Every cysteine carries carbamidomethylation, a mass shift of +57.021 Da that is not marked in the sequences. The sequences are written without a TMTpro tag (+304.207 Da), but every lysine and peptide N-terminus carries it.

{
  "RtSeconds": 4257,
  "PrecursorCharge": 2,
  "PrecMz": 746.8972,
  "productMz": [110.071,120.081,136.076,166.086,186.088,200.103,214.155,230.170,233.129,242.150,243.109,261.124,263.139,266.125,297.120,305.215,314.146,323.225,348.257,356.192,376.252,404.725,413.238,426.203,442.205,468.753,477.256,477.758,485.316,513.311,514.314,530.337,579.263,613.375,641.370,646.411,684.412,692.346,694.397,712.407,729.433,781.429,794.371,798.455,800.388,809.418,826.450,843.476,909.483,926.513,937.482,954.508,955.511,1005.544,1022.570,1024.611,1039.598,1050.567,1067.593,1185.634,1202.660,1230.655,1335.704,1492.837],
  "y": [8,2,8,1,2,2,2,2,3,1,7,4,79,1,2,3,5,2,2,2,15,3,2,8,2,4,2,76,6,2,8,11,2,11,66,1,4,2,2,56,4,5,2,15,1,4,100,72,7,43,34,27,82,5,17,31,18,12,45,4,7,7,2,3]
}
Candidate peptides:
1) AHQANQLYPF, probability 99%
PTMs: only the fixed ones; Formula: C63[13C]7H102N16[15N]2O18; Calculated monoisotopic mass: 1491.7795 Da; Mass error: +0.2 ppm; Share of listed intensity explained: 72%; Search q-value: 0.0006; Measured neutral mass: 1491.780 Da; Specificity: one end was not made by the enzyme; Order taken from the database: none
Peaks accounted for: 826.450 [b5], 263.139 [y2], 477.758 [b6²⁺], 641.370 [b3], 712.407 [b4], 1067.593 [b7], 926.513 [a6], 937.482 [b6-NH3], 954.508 [b6], 1039.598 [a7], 798.455 [a5], 376.252 [b1], 1050.567 [b7-NH3], 613.375 [a3], 110.071 [imm. H], 136.076 [imm. Y], 426.203 [y3], 1230.655 [b8], 243.109 [internal NQ], 1202.660 [a8], 485.316 [a2], 314.146 [internal QAN], 809.418 [b5-NH3], 684.412 [a4], 261.124 [internal YP], 468.753 [b6-H2O²⁺], 233.129 [internal YP-CO], 404.725 [b5-H2O²⁺], 305.215 [tag ion], 513.311 [b2], 348.257 [a1], 356.192 [internal NQL], 442.205 [internal QANQ], 120.081 [imm. F], 186.088 [internal AN], 214.155 [internal QL-CO], 694.397 [b4-H2O], 200.103 [internal QA], 242.150 [internal QL], 166.086 [y1], 266.125 [internal HQ]

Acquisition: In terms of species, the sample is from Rattus norvegicus. The sample: material: hippocampus; time: young adult (8 weeks old at start); tmt mix: ethanol gavage and water gavage rats; fraction: 3. Proteolysis: trypsin. The instrument in this experiment was Q Exactive HF.